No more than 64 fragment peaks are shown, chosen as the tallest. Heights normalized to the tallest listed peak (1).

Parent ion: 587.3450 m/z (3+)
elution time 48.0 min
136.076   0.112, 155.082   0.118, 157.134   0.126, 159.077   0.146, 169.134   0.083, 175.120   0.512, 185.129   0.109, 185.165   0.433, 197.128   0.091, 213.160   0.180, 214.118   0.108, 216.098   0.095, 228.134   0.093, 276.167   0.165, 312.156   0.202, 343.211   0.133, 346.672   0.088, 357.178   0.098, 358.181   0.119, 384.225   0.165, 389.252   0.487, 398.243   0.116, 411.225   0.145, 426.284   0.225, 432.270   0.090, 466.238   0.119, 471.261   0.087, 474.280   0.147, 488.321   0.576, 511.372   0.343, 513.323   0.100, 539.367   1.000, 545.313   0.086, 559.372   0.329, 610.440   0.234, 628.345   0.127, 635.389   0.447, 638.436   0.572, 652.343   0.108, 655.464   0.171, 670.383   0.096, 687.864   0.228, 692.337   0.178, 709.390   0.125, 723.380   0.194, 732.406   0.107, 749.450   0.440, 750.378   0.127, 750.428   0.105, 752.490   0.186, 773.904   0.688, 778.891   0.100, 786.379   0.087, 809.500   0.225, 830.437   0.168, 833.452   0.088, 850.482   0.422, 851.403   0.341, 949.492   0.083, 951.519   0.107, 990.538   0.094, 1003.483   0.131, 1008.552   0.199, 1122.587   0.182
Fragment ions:
  175.120 y1+ +R
  276.167 y2+ +T
  389.252 y3+ +L
  488.321 y4+ +V
  635.389 y5+ +F
  850.482 y7+ +TN
  951.519 y8+ +T
  1008.552 y9+ +G
  1122.587 y10+ +N
  426.284 b4+
  539.367 b5+ +I
  638.436 b6+ +V
  809.500 b8+ +NG
  732.406 y6-NH3+
  833.452 y7-NH3+
  990.538 y9-H2O+
  628.345 b12-NH3++
  511.372 a5+
  610.440 a6+
  159.077 internal GT
  185.165 internal VL-CO
  213.160 internal VL
  214.118 internal VN
  216.098 internal TN
  384.225 internal GIVN
Putative IDs:
  RVLGIVNGTTNFVLTR (near certain)
PTMs: none; Chemical formula: C78H134N24O22; Calculated monoisotopic mass: 1759.0105 Da; Precursor error: +1.5 ppm; Matched intensity: 54%; Bond coverage: 11 of 15; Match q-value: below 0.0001; Species: Frankia alni; Neutral mass: 1759.013 Da; Stretches of unproven order: R1-G4, T10-N11

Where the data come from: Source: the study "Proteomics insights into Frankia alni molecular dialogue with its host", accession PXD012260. Species sampled: Frankia alni ACN14a. Sample conditions: strain: ACN14a. Protease for the digest: trypsin. Analysis was carried out on Q Exactive.